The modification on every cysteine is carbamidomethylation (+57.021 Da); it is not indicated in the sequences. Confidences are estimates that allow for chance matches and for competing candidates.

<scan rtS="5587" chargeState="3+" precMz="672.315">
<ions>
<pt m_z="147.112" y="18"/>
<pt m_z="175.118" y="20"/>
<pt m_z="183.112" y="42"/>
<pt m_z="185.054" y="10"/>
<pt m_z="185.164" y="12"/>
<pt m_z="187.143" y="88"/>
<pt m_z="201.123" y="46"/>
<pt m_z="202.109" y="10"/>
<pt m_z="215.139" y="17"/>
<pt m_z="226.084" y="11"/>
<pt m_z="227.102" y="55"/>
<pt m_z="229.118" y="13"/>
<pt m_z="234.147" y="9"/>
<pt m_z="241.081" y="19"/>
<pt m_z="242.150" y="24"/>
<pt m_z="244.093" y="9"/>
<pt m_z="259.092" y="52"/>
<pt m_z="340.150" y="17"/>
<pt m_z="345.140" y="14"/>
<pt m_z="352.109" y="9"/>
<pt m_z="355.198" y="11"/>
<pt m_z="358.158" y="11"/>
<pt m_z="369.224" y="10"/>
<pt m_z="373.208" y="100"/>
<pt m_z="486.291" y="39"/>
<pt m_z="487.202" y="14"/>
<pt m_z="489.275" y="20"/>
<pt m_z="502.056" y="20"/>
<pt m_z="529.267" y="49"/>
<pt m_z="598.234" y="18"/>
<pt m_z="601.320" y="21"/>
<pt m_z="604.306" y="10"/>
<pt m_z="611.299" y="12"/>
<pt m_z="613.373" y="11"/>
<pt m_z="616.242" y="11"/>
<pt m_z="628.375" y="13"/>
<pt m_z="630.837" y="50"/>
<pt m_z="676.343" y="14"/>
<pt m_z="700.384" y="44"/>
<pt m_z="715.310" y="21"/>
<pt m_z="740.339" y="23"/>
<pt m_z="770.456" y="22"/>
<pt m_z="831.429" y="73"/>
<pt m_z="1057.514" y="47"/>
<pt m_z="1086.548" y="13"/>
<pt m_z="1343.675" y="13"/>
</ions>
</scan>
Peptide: EVEEEVENPEMVDLPEK (prob. 90%)
Modifications: none | Molecular formula: C85H135N19O35S | From protein: Metastasis-associated protein MTA1 (Mta1, Q8K4B0) | Location: 82-98 | Residues the ladder does not order: E1-V2, E7-N8, P9-E10, P15-E16
Peak identities: 373.208 y3; 831.429 y7; 227.102 internal PE; 259.092 internal EE; 529.267 y9^2; 1057.514 y9; 201.123 a2; 700.384 y6; 486.291 y4; 601.320 y5; 715.310 b6; 241.081 internal EE-H2O; 598.234 b5-H2O; 147.112 y1; 340.150 b3-H2O; 487.202 b4; 229.118 b2; 355.198 y3-H2O; 226.084 internal EN-H2O; 616.242 b5; 358.158 b3; 244.093 internal EN

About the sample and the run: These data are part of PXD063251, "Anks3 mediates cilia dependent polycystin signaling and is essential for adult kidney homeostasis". The sample was taken from Mus musculus. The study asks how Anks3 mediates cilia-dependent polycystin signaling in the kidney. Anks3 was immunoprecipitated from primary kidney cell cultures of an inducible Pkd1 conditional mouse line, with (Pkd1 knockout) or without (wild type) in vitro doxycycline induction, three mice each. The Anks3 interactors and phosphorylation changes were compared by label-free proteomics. Anti-Anks3 immunoprecipitation with Protein G magnetic beads; SDS-PAGE, 75 kDa band excised, in-gel reduction, alkylation and trypsin digestion; nanoACQUITY C18 nanoLC, Orbitrap HCD MS/MS, label-free quantitation, triplicate injections. The sample: strain: Pkd1 flox/flox; Pax8rtTA; TetOCre; material: primary kidney cell culture; extract: anti-Anks3 immunoprecipitate, 75 kDa gel band. The sample was digested using trypsin. Mass spectrometer used: Q Exactive Plus.